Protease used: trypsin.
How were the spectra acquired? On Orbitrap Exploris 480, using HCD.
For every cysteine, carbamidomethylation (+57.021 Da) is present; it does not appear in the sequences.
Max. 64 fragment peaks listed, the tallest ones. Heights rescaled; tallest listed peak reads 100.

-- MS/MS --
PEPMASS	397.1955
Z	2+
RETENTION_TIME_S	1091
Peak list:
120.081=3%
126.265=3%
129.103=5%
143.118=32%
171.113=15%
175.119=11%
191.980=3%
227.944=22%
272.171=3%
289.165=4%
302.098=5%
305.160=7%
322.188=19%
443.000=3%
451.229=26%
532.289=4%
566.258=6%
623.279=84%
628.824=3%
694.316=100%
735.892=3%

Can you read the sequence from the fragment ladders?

The precursor is at m/z 397.1955, its charge is 2+, and its neutral mass is 792.376 Da.

The y series goes from the C-terminus, and its starting value is water plus a proton (19.018):
y1 175.119: +156.101 = R
y2 322.188: +147.069 = F
y3 451.229: +129.041 = E
y4 566.258: +115.029 = D
y5 623.279: +57.021 = G
y6 694.316: +71.037 = A
Intact peptide (MH+) less the final y ion: 99.07 = V

VAGDEFR is the matched peptide, and its calculated mass is 792.377 Da.

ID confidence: firm
Marked peaks: immonium F at 120.081; a2 at 143.118; b2 at 171.113; y1 at 175.119; GDE internal at 302.098; y2-NH3 at 305.160; y2 at 322.188; y3 at 451.229; y4 at 566.258; y5 at 623.279; y6 at 694.316